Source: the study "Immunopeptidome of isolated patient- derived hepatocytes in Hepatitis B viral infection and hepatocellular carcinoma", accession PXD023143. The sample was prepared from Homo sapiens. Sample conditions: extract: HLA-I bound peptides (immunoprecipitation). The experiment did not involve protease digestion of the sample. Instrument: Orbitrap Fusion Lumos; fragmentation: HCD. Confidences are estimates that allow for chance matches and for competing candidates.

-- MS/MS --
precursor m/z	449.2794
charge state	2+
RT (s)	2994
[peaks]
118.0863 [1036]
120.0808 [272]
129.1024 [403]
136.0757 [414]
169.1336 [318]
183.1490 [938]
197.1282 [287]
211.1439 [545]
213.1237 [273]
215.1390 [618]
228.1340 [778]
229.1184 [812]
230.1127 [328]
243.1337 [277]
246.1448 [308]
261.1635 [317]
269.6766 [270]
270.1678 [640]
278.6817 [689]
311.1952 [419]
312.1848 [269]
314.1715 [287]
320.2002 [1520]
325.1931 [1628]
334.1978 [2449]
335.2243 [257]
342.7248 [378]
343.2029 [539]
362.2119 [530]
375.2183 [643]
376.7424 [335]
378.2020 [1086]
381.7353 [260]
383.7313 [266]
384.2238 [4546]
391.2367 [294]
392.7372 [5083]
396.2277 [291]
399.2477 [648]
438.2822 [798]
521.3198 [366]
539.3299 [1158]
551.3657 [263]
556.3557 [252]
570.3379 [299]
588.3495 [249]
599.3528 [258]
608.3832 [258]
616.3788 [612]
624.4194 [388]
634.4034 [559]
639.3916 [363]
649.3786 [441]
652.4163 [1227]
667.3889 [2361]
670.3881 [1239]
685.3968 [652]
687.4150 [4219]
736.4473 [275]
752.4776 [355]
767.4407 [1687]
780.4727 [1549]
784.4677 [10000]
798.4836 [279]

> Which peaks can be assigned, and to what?
118.09 is y1; 183.15 is a2; 197.13 is int(LT-H2O); 211.14 is b2; 215.14 is int(LT); 228.13 is y2-H2O; 229.12 is y2-NH3; 230.11 is int(TQ); 246.14 is y2; 381.74 is b7-H2O^2; 383.73 is y7-H2O^2; 384.22 is y7-NH3^2; 392.74 is y7^2; 438.28 is b4; 539.33 is int(PARLT); 551.37 is b5; 599.35 is y5-NH3; 616.38 is y5; 624.42 is a6; 634.40 is b6-H2O; 652.42 is b6; 667.39 is int(PARLTQ); 670.39 is y6-NH3; 687.42 is y6; 752.48 is a7; 767.44 is y7-NH3; 780.47 is b7; 784.47 is y7

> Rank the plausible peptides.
{"LPARLTQV": "99%"}

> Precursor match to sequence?
The calculated m/z is 449.2795, so the error is -0.1 ppm.